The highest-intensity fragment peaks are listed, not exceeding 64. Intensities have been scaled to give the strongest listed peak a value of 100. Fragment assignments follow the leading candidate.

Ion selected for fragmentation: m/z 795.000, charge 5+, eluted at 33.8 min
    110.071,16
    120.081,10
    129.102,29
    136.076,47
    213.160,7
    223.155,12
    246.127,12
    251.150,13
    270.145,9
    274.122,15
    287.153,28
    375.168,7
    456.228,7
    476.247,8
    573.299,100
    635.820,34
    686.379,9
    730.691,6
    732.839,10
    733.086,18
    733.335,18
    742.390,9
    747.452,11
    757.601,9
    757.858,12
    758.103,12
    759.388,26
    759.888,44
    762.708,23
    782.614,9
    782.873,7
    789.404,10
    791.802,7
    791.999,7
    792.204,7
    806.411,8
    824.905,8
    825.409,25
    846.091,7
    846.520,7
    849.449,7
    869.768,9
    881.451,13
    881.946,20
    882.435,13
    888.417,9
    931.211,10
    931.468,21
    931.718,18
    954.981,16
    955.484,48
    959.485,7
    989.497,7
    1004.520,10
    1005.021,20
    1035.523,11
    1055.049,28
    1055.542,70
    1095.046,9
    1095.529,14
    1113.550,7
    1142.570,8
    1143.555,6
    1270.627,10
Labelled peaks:
Imm-H: 110.07
Imm-Y: 136.08
y5^2: 287.15
y4: 476.25
y5: 573.30
y6: 686.38
b15^2: 742.39
y7: 849.45
b18-17^2: 881.45
b18-17^2 isotope: 881.95
b21^2: 1055.05
b22-17^2: 1095.05
Ranked matches:
1) GGSTLALGGVLKEYHPPTDSQPWKDTEGVTYLPAETR (0.30)
2) GGSTLALGGVLKEYHPPTDSQPWKDTEGVTYIPAETR (0.30)
I/L variants: identical fragment masses.

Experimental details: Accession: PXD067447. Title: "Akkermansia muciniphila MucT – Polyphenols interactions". The sample comes from Akkermansia muciniphila ATCC BAA-835. Recorded for this sample: strain: MucT (ATCC BAA-835); material: cells; medium: basal medium; treatment: vehicle control; time: 21 h. Protein cleavage by trypsin. Fragment spectra were generated by HCD and measured on Orbitrap Exploris 480.